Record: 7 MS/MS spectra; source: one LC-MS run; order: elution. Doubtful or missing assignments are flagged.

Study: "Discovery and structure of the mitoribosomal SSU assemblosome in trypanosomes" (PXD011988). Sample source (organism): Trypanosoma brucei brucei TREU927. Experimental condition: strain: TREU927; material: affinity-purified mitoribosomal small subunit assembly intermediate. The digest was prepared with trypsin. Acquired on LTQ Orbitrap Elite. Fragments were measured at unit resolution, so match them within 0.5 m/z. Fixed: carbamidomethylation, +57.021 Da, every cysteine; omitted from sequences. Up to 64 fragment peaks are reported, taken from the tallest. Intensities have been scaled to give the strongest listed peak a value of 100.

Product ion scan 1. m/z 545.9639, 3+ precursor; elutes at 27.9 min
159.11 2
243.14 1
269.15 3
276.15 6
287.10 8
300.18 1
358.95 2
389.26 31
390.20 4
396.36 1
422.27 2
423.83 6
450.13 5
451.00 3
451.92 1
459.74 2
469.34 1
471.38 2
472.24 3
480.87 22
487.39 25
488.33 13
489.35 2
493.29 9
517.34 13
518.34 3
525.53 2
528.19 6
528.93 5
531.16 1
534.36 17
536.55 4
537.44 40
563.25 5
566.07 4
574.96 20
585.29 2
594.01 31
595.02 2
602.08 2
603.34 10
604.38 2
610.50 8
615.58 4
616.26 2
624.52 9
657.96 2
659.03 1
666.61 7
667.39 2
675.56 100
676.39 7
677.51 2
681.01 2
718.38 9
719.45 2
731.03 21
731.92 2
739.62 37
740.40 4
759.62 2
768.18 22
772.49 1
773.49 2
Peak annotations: y2+ at 276.15, y3+ at 389.26, y4+ at 488.33, y5+ at 603.34, y6+ at 718.38, y7++ at 423.83, y8++ at 480.87, y9++ at 537.44, y10++ at 594.01, y11++ at 675.56, y12++ at 739.62, y12+++ at 493.29, y13++ at 768.18, b2+ at 159.11, b3+ at 287.10, b4+ at 450.13, b5+ at 563.25, b9++ at 517.34, b10++ at 574.96, b11++ at 624.52, b12++ at 681.01, b3-H2O+ at 269.15, y3+ isotope at 390.20, y4+ isotope at 489.35, y5+ isotope at 604.38, y6+ isotope at 719.45
Call: TGQYLLNKDDVLTR [almost certain]
Calculated monoisotopic mass: 1634.8628 Da
Intensity explained: 72%
Bonds covered: 12 of 13

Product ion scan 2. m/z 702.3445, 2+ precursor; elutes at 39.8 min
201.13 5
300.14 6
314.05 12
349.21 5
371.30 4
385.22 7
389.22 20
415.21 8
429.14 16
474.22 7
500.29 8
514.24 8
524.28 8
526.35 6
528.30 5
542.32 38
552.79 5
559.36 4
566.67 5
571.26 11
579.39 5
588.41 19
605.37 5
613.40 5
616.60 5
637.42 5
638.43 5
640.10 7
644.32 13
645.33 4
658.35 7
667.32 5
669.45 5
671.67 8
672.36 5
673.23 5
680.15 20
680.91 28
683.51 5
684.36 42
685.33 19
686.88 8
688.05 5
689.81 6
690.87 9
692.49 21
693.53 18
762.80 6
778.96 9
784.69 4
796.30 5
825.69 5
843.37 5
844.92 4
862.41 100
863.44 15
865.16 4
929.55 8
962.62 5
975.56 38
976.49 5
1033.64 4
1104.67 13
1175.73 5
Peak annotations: y3+ at 389.22, y5+ at 605.37, y7+ at 862.41, y8+ at 975.56, y9+ at 1104.67, y9++ at 552.79, y10+ at 1175.73, b3+ at 300.14, b4+ at 429.14, b5+ at 542.32, y3-H2O+ at 371.30, y4-H2O+ at 500.29, b5-H2O+ at 524.28, b6-H2O+ at 684.36, a2+ at 201.13, a5+ at 514.24, y10++ or y5-NH3+ at 588.41, y7+ isotope at 863.44, y8+ isotope at 976.49
Call: DLAELCPSETLR [almost certain]
Calculated monoisotopic mass: 1402.6762 Da
Intensity explained: 51%
Bonds covered: 6 of 11

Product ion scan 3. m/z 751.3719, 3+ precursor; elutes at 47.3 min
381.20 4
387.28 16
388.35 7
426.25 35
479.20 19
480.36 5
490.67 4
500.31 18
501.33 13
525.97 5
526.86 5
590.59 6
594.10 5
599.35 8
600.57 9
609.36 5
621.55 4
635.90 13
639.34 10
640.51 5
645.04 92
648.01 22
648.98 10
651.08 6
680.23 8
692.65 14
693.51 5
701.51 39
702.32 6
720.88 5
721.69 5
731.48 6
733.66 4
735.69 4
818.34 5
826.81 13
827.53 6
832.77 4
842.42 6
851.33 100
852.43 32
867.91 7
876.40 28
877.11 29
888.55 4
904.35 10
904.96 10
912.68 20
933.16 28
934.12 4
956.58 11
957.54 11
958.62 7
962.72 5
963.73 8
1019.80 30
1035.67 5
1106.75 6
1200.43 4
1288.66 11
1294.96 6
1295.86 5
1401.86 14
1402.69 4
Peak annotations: y5+ at 639.34, y7+ at 851.33, y7++ at 426.25, y9+ at 1035.67, y10+ at 1106.75, y15++ at 832.77, y16++ at 912.68, y18++ at 1019.80, y18+++ at 680.23, b11++ at 609.36, b12+ at 1288.66, b12++ at 645.04, b13+ at 1401.86, b13++ at 701.51, b11-H2O++ at 600.57, b12-H2O++ at 635.90, b13-H2O++ at 692.65, y5+ isotope at 640.51, y7+ isotope at 852.43, b13+ isotope at 1402.69
Call: TLLTCGYTHVAAIPDSVYDR [highly likely]
Calculated monoisotopic mass: 2251.0943 Da
Intensity explained: 53%
Bonds covered: 8 of 19

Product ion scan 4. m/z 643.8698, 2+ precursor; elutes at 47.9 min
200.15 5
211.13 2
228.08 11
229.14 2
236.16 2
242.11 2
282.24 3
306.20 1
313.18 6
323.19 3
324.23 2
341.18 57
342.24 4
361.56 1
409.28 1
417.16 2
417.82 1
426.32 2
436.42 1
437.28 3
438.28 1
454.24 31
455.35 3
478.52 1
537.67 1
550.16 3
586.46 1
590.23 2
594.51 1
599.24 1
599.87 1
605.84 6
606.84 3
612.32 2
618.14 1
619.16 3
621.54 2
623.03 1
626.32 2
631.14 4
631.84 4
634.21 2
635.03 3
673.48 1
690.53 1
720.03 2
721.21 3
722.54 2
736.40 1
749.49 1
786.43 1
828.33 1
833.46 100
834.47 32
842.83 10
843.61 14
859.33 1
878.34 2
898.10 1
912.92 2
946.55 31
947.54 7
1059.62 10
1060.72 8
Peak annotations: y7+ at 833.46, y8+ at 946.55, y9+ at 1059.62, b2+ at 228.08, b3+ at 341.18, b4+ at 454.24, b2-NH3+ at 211.13, b3-H2O+ at 323.19, b4-NH3+ at 437.28, a2+ at 200.15, a3+ at 313.18, p-H2O++ at 635.03, b4+ isotope at 455.35, y7+ isotope at 834.47, y8+ isotope at 947.54, y9+ isotope at 1060.72
Call: NLLLPPTYLDK [almost certain]
Calculated monoisotopic mass: 1285.7282 Da
Intensity explained: 73%
Bonds covered: 3 of 10

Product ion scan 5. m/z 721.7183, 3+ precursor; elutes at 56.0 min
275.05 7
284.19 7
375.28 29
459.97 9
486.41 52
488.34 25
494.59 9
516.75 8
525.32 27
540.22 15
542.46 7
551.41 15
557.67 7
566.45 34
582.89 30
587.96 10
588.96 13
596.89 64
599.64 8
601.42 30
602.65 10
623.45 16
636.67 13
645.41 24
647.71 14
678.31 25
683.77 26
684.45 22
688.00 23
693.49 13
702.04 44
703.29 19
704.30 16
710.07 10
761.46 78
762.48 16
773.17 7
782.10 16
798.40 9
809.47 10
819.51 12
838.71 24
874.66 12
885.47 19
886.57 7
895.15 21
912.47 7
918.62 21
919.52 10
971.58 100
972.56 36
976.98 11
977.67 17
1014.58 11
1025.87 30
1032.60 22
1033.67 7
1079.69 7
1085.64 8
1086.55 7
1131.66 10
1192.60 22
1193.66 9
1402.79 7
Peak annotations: y3+ at 375.28, y4+ at 488.34, y5+ at 601.42, y6+ at 761.46, y7+ at 874.66, y8+ at 971.58, y8++ at 486.41, y9+ at 1131.66, y9++ at 566.45, y10++ at 623.45, y16++ at 912.47, y17++ at 976.98, y18++ at 1025.87, b8+ at 819.51, b9+ at 918.62, b9++ at 459.97, b10+ at 1032.60, b10++ at 516.75, b11+ at 1192.60, b11++ at 596.89, b12++ at 645.41, b13+ at 1402.79, b13++ at 702.04, b14++ at 782.10, b15++ at 838.71, b16++ at 895.15, b10-H2O+ at 1014.58, b11-H2O++ at 587.96, y6+ isotope at 762.48, b9+ isotope at 919.52, y8+ isotope at 972.56, b10+ isotope at 1033.67, b11+ isotope at 1193.66
Call: IPEGLHTAVNCPICLLSLR [almost certain]
Calculated monoisotopic mass: 2162.1340 Da
Intensity explained: 66%
Bonds covered: 12 of 18

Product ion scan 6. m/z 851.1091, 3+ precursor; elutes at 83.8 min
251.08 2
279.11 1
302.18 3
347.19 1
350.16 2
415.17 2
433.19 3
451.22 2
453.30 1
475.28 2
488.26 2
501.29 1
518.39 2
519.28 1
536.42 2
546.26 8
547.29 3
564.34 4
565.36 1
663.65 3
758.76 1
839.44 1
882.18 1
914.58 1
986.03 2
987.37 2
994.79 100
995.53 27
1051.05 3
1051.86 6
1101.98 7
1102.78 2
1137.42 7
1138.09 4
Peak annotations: y18++ at 994.79, y18+++ at 663.65, y19++ at 1051.05, y20++ at 1101.98, y21++ at 1137.42, b5+ at 564.34, b4-H2O+ at 433.19, b5-H2O+ at 546.26, b5-H2O+ isotope at 547.29, b5+ isotope at 565.36
Call: MFATLPQGDFASATSLFIEHVIR [about even]

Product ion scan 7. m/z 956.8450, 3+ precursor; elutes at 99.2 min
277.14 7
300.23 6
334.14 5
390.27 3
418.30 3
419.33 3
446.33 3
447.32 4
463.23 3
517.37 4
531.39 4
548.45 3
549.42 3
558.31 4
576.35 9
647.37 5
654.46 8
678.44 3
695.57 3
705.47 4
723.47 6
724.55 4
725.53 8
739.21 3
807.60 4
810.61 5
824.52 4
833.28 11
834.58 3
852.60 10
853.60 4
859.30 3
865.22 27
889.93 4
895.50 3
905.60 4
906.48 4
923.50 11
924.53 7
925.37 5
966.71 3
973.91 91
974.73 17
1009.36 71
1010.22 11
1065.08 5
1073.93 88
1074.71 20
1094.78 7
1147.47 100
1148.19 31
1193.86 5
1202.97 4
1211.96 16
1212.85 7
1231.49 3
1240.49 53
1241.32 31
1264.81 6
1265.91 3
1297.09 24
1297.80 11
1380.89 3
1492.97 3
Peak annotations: y4+ at 446.33, y5+ at 517.37, y6+ at 654.46, y7+ at 725.53, y9+ at 966.71, y10+ at 1094.78, y11+ at 1193.86, y12+ at 1264.81, y14+ at 1492.97, y16++ at 833.28, y19++ at 973.91, y20++ at 1009.36, y21++ at 1073.93, y22++ at 1147.47, y23++ at 1211.96, y24++ at 1240.49, y25++ at 1297.09, y25+++ at 865.22, b2+ at 277.14, b3+ at 390.27, b4+ at 447.32, b5+ at 576.35, b6+ at 723.47, b7+ at 852.60, b8+ at 923.50, b5-H2O+ at 558.31, b6-H2O+ at 705.47, b7-H2O+ at 834.58, b8-H2O+ at 905.60, a8+ at 895.50, b6+ isotope at 724.55, b7+ isotope at 853.60, b8+ isotope at 924.53, y12+ isotope at 1265.91
Call: LYLGEFEAPAITALDAVQQLAHASALR [almost certain]
Calculated monoisotopic mass: 2867.5181 Da
Intensity explained: 74%
Bonds covered: 17 of 26